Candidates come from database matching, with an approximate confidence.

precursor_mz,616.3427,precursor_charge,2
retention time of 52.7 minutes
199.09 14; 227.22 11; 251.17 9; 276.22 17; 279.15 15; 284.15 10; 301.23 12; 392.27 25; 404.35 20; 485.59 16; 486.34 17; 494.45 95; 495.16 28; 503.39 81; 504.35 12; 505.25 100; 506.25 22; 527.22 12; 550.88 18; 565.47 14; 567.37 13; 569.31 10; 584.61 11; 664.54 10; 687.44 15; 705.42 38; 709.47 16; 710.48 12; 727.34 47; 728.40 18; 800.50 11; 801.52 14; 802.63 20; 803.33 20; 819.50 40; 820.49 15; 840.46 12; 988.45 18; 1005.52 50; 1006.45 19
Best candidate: LLWNTVTQTR (99%)
Modified residues: none | Chemical formula: C55H90N16O16 | Monoisotopic mass: 1230.6721 Da | Share of listed intensity explained: 65% | Cleavages seen: 6 of 9 | Precursor neutral mass: 1230.671 Da | Residues the ladder does not order: T5-V6, T9-R10
Explained peaks:
276.22: y_2
404.35: y_3
505.25: y_4
705.42: y_6
819.50: y_7
1005.52: y_8
503.39: y_8(2+)
227.22: b_2
527.22: b_4
727.34: b_6
687.44: y_6-H2O
494.45: y_8-H2O(2+)
709.47: b_6-H2O
800.50: a_7
506.25: y_4 isotope
728.40: b_6 isotope
820.49: y_7 isotope
1006.45: y_8 isotope

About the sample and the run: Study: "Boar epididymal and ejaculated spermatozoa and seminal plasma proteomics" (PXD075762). The sample material stems from Sus scrofa domesticus. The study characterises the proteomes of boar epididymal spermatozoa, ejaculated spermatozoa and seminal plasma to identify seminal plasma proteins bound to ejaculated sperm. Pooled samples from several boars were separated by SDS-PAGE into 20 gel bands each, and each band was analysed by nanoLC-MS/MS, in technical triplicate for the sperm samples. The sample: strain: Pietrain; material: ejaculated spermatozoa; health: mature fertile; fraction: gel band 3; extract: SDS extraction, SDS-PAGE in-gel tryptic digest. The peptides result from digestion with trypsin. MS2 spectra: CID, acquired on LTQ Orbitrap Velos. Fragment m/z values are accurate only to about 0.5.